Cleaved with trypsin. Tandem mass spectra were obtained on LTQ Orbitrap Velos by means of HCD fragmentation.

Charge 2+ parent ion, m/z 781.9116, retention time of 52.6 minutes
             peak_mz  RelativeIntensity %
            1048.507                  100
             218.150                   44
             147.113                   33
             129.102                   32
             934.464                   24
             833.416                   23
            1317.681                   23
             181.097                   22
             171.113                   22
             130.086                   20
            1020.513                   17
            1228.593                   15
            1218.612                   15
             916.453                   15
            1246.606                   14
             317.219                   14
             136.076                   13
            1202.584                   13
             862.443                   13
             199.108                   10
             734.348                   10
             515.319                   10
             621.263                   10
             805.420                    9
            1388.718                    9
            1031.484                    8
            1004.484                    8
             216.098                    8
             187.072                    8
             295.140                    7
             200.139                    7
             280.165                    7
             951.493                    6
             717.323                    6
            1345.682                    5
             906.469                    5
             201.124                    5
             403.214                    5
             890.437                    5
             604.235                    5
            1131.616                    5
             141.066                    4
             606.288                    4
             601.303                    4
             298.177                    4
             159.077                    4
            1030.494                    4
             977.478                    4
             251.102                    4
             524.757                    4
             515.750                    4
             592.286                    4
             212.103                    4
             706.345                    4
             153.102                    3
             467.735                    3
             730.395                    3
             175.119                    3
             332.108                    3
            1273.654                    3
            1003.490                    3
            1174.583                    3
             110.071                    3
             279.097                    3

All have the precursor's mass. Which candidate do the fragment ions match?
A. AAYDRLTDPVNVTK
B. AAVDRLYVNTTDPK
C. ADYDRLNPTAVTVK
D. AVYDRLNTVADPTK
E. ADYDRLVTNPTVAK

E fits best.

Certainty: confident, 99%
Peaks accounted for:
| m/z | ion |
|---|---|
| 129.10 | y1-H2O |
| 130.09 | y1-NH3 |
| 136.08 | imm Y |
| 147.11 | y1 |
| 159.08 | a2 |
| 171.11 | int(VA) |
| 181.10 | int(PT-H2O) |
| 187.07 | b2 |
| 199.11 | int(PT) |
| 200.14 | y2-H2O |
| 201.12 | y2-NH3 |
| 212.10 | int(NP) |
| 216.10 | int(TN) |
| 218.15 | y2 |
| 251.10 | int(DY-CO) |
| 279.10 | int(DY) |
| 280.17 | int(PTV-H2O) |
| 298.18 | int(PTV) |
| 317.22 | y3 |
| 467.74 | b8^2 |
| 515.32 | y5 |
| 515.75 | b9-H2O^2 |
| 524.76 | b9^2 |
| 604.24 | b5-NH3 |
| 621.26 | b5 |
| 717.32 | b6-NH3 |
| 734.35 | b6 |
| 805.42 | a7 |
| 833.42 | b7 |
| 906.47 | a8 |
| 916.45 | b8-H2O |
| 934.46 | b8 |
| 1020.51 | a9 |
| 1030.49 | b9-H2O |
| 1031.48 | b9-NH3 |
| 1048.51 | b9 |
| 1218.61 | a11 |
| 1228.59 | b11-H2O |
| 1246.61 | b11 |
| 1317.68 | a12 |
| 1345.68 | b12 |